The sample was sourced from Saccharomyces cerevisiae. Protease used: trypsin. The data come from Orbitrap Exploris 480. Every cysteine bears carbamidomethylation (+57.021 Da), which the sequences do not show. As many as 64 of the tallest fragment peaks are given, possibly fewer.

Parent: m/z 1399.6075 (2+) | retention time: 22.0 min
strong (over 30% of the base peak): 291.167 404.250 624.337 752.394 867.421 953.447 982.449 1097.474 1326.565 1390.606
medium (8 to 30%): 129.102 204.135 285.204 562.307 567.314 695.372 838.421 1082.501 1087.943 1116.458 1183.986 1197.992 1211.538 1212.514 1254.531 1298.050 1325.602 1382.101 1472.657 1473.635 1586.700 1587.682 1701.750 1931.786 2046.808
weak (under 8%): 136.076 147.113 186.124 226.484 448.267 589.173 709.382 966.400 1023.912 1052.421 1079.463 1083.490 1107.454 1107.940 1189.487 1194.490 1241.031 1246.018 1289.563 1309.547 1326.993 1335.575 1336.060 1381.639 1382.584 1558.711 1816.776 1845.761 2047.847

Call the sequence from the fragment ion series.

The precursor sits at m/z 1399.6075 with charge 2+, so the neutral mass is 2797.200 Da.

The y-ion series, read from the C-terminus, with a start of 19.018 (water plus a proton):
y1 147.113: +128.095 = K
y2 204.135: +57.022 = G
y3 291.167: +87.032 = S
y4 404.250: +113.083 = L/I
y5 567.314: +163.064 = Y
y6 624.337: +57.023 = G
y7 695.372: +71.035 = A
y8 752.394: +57.022 = G
y9 867.421: +115.027 = D
y10 982.449: +115.028 = D
y11 1097.474: +115.025 = D
y12 1212.514: +115.040 = D
y13 1325.602: +113.088 = L/I
y14 1472.657: +147.055 = F
y15 1587.682: +115.025 = D
y17 1845.761: +258.079 = perhaps E + E
From the last y ion to the whole peptide (MH+): 952.45 = unidentified residues

The b series is read from the N-terminus and starts from a proton (1.007):
b2 285.204: +284.197 = perhaps K + R (order unknown)
b3 448.267: +163.063 = Y
b4 562.307: +114.040 = N
b5 709.382: +147.075 = F
b6 838.421: +129.039 = E
b7 953.447: +115.026 = D
b8 1082.501: +129.054 = E
b9 1211.538: +129.037 = E
b10 1326.565: +115.027 = D
b11 1473.635: +147.070 = F
b12 1586.700: +113.065 = L/I
b(n) 1931.786: +345.086 = unidentified residues
b(n) 2046.808: +115.022 = D

So far the sequence reads [284.197]YNFEDEEDFLDDDDGAGYLSGK, with masses in place of the unread parts. I and L are not distinguished.

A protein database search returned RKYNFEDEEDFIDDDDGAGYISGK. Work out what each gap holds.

- RK: calculated 284.196, observed 284.197
Peptide mass: 2797.199 Da (calculated).

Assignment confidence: 99%
Annotated peaks: [(129.102, "y1-H2O"), (136.076, "Imm-Y"), (147.113, "y1"), (186.124, "y2-H2O"), (204.135, "y2"), (285.204, "b2"), (291.167, "y3"), (404.250, "y4"), (448.267, "b3"), (562.307, "b4"), (567.314, "y5"), (624.337, "y6"), (695.372, "y7"), (709.382, "b5"), (752.394, "y8"), (838.421, "b6"), (867.421, "y9"), (953.447, "b7"), (966.400, "b15^2"), (982.449, "y10"), (1023.912, "b16^2"), (1052.421, "b17^2"), (1079.463, "y11-H2O"), (1082.501, "b8"), (1087.943, "b18^2"), (1097.474, "y11"), (1107.454, "b19-H2O^2"), (1107.940, "b19-NH3^2"), (1116.458, "b19^2"), (1189.487, "b20-NH3^2"), (1194.490, "b9-NH3"), (1197.992, "b20^2"), (1211.538, "b9"), (1212.514, "y12"), (1246.018, "b21-NH3^2"), (1254.531, "b21^2"), (1298.050, "b22^2"), (1309.547, "b10-NH3"), (1325.602, "y13"), (1326.565, "b10"), (1390.606, "precursor-H2O^2"), (1472.657, "y14"), (1473.635, "b11"), (1558.711, "a12"), (1586.700, "b12"), (1587.682, "y15"), (1701.750, "b13"), (1816.776, "b14"), (1845.761, "y17"), (1931.786, "b15"), (2046.808, "b16")]